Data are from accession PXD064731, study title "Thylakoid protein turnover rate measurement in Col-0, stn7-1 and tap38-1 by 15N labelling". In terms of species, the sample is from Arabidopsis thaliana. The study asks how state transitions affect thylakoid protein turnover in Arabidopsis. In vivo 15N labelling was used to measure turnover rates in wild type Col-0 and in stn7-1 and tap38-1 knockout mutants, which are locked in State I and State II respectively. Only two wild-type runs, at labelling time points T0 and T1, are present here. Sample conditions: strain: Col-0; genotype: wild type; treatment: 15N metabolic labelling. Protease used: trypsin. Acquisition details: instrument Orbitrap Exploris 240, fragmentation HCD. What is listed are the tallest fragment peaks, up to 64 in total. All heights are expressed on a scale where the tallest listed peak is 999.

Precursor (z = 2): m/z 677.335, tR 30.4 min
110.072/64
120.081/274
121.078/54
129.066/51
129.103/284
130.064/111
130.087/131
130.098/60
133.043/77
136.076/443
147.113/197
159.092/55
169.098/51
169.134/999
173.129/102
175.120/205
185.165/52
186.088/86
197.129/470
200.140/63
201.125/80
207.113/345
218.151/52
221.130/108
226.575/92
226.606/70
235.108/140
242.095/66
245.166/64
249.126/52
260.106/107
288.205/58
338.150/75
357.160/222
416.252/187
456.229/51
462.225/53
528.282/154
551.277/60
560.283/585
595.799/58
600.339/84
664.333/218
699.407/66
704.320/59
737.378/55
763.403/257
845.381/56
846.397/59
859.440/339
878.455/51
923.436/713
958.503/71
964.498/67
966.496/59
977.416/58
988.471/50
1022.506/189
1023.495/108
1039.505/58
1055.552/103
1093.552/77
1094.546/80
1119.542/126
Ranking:
1) YAPVC(+57.02)VTM(+15.99)PTAK (99%)
Modified residues: carbamidomethylation on C5 and oxidation on M8; Monoisotopic mass: 1352.6468 Da; Share of listed intensity explained: 71%; Bonds covered: 9 of 11; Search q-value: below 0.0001; Source protein: Photosystem II 5 kDa protein, chloroplastic (AXX17_At1g45600, A0A178WMH6); Protein positions: 91-102; Species: Arabidopsis thaliana; Residues the ladder does not order: T7-M8, P9-T10
Labelled peaks:
169.134,internal PV-CO
923.436,y8
560.283,y10++
197.129,internal PV
136.076,Imm-Y
207.113,a2
859.440,y8-CH4SO
129.103,y1-H2O
763.403,y7
357.160,internal PVC(+57.02)
664.333,y6
147.113,y1
1022.506,y9
416.252,y4
528.282,y10-CH4SO++
235.108,b2
130.087,y1-NH3
260.106,internal VC(+57.02)
600.339,y6-CH4SO
201.125,y2-NH3
133.043,Imm-C(cam)
958.503,y9-CH4SO
699.407,y7-CH4SO
200.140,y2-H2O
551.277,y10-H2O++
595.799,y11++
462.225,y8++
218.151,y2
169.098,internal AP
456.229,internal PVC(+57.02)V